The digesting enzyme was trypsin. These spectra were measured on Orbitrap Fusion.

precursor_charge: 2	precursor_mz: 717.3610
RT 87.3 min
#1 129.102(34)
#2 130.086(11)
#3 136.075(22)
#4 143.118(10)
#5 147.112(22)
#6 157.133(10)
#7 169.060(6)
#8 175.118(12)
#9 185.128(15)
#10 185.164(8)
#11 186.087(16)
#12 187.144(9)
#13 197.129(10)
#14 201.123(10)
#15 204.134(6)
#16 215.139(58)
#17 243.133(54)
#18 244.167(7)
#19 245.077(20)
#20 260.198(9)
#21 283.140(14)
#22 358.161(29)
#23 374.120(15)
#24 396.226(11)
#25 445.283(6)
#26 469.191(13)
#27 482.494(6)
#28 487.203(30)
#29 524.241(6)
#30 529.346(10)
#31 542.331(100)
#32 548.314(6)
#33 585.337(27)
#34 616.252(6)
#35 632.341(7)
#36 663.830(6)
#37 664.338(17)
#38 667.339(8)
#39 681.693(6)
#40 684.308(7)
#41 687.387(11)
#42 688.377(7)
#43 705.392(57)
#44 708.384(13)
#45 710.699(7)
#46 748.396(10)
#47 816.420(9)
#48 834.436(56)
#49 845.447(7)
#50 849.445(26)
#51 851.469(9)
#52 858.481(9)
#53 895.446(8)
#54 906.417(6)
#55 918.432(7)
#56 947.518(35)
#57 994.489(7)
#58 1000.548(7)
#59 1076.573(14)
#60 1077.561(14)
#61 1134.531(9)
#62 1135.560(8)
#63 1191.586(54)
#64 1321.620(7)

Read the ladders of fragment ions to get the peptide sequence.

The precursor ion at m/z 717.3610 carries charge 2+, so its neutral mass is 1432.707 Da.

From a start of water plus a proton (19.018), the y ions read from the C-terminal end:
y1 147.112: +128.094 = K
y2 260.198: +113.086 = L/I
y4 445.283: +185.085 = a mass that would fit A + N, or G + Q
y5 542.331: +97.048 = P
y6 705.392: +163.061 = Y
y7 834.436: +129.044 = E
y8 947.518: +113.082 = L/I
y9 1076.573: +129.055 = E
y10 1191.586: +115.013 = D
From: last y ion; to: whole peptide (MH+); difference: 242.13 = a mass that would fit E + L/I, or K + N

Take a proton (1.007) as the start and read the b series from the N-terminus:
b2 243.133: +242.126 = a mass that would fit E + L/I, or K + N
b3 358.161: +115.028 = D
b4 487.203: +129.042 = E

Putting the steps together: (242.126 Da)DELEYP(185.085 Da)LK. This is not a full sequence. L = Leu or Ile.

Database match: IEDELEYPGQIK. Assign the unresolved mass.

The gap of 242.126 is IE, calculated 242.127.
The gap of 185.085 is GQ, calculated 185.080.
Its calculated mass is 1432.709 Da, and the precursor gives 1432.707.

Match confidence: almost certain
Assignments:
- 129.102: y1-H2O
- 130.086: y1-NH3
- 136.075: Y immonium
- 147.112: y1
- 186.087: int GQ
- 215.139: a2
- 243.133: b2
- 245.077: int ED
- 260.198: y2
- 283.140: int PGQ
- 358.161: b3
- 374.120: int EDE
- 396.226: int PGQI
- 445.283: y4
- 469.191: b4-H2O
- 487.203: b4
- 542.331: y5
- 705.392: y6
- 816.420: y7-H2O
- 834.436: y7
- 947.518: y8
- 1076.573: y9
- 1191.586: y10